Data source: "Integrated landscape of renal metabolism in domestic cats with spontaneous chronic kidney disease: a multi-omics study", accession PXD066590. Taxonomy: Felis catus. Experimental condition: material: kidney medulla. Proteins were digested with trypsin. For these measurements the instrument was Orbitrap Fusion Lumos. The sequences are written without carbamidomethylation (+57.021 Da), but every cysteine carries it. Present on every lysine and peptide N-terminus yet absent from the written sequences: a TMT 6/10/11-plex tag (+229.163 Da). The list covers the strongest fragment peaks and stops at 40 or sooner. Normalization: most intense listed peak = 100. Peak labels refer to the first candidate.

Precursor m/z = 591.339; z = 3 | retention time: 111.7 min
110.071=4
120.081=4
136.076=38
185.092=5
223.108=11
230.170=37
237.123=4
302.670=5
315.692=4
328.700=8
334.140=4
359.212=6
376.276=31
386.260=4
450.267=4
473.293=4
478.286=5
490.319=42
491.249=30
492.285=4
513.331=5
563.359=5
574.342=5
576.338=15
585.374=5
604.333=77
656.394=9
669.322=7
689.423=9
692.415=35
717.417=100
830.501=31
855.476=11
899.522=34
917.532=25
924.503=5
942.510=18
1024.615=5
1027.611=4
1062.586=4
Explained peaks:
- y1, 376.28
- y2, 490.32
- y4, 692.42
- y5, 855.48
- y6, 942.51
- b2, 491.25
- b3, 604.33
- b4, 717.42
- b5, 830.50
- b6, 917.53
- y2-NH3, 473.29
- y3-NH3, 574.34
- y6-H2O, 924.50
- b6-H2O, 899.52
- b7-H2O, 1062.59
- a3, 576.34
- a4, 689.42
- imm(Y), 136.08
- intact tag, 230.17
Sequence: TCLLISYTTNK
Confidence: confident, 99%
Elemental formula: C73[13C]8H136N16[15N]2O23S | Explained intensity: 83% | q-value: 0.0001 | Protein match: Cell division control protein 42 homolog (CDC42, A0ABI8AKJ9) | Location: 17-27 | Neutral mass: 1770.995 Da | Residues whose order the peaks leave open: T1-C2